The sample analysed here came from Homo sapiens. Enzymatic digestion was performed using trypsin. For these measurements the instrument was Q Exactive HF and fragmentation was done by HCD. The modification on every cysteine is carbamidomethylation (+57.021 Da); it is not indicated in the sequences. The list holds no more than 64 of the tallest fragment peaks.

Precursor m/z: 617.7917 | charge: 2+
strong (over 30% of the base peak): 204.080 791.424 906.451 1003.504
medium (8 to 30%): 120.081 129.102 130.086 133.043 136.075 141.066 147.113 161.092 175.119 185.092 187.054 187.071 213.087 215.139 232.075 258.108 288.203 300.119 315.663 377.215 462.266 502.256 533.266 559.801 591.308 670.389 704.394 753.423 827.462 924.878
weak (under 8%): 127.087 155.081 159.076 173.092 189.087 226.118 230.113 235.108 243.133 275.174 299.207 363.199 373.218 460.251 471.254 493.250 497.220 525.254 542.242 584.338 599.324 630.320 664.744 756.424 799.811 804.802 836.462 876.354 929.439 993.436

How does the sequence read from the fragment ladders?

The precursor m/z of 617.7917 at charge 2+ translates to a neutral mass of 1233.569 Da.

Here is the y series, read from the C-terminus and starting from water plus a proton (19.018):
y1 175.119: +156.101 = R
y3 363.199: +188.080 = a mass that would fit G + M, or S + T
y4 462.266: +99.067 = V
y5 591.308: +129.042 = E
y6 704.394: +113.086 = L/I
y7 791.424: +87.030 = S
y8 906.451: +115.027 = D
y9 1003.504: +97.053 = P
Between the last y ion and the whole peptide (MH+): 231.07 = a mass that would fit A + C(+57.02)

Together the steps give (231.07 Da)PDSLEV(188.080 Da)R, with each open stretch written as its mass. Any L could be I.

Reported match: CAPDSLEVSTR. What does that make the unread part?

Gap 231.07 -> C[+57.0215]A (231.068)
Gap 188.080 -> ST (188.080)
Peptide mass: 1233.566 Da (calculated).

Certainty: near certain
Explained peaks: 133.043 -> a1 | 161.092 -> ST-CO internal | 175.119 -> y1 | 185.092 -> PD-CO internal | 189.087 -> ST internal | 204.080 -> a2 | 213.087 -> PD internal | 215.139 -> LE-CO internal | 232.075 -> b2 | 243.133 -> LE internal | 300.119 -> PDS internal | 363.199 -> y3 | 462.266 -> y4 | 493.250 -> y9-H2O(2+) | 502.256 -> y9(2+) | 542.242 -> PDSLE internal | 591.308 -> y5 | 704.394 -> y6 | 791.424 -> y7 | 906.451 -> y8 | 1003.504 -> y9